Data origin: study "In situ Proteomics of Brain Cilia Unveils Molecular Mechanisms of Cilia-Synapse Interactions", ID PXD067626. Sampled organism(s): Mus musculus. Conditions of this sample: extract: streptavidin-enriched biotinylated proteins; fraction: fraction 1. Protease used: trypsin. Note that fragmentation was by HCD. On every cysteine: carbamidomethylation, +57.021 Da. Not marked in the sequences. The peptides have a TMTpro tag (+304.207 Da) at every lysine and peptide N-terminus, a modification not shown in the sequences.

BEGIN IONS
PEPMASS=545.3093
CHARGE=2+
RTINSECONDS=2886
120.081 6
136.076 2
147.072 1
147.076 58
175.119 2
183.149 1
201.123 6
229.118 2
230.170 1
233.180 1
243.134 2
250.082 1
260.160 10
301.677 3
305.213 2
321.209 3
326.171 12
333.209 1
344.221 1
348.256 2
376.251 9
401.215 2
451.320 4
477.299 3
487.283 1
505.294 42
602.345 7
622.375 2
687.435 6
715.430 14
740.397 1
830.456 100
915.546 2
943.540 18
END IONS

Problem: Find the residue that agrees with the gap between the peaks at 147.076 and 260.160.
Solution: The separation is 113.084, consistent with leucine or isoleucine (L/I) at residue mass 113.084.

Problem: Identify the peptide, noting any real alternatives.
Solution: AEPIDIQ
Posterior probability: 99%
Alternatives: none found

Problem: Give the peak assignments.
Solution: y(1) (147.076); int(ID-CO) (201.123); int(ID) (229.118); y(2)-NH3 (243.134); y(2) (260.160); tag ion (305.213); int(PID) (326.171); a(1) (348.256); b(1) (376.251); a(2) (477.299); b(2)-H2O (487.283); b(2) (505.294); b(3) (602.345); a(4) (687.435); b(4) (715.430); b(5) (830.456); a(6) (915.546); b(6) (943.540)

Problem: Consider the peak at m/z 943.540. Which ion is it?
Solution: The m/z 943.540 peak is b(6), meaning the first 6 residues (AEPIDI), charge 1+.

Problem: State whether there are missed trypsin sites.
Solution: Zero missed sites.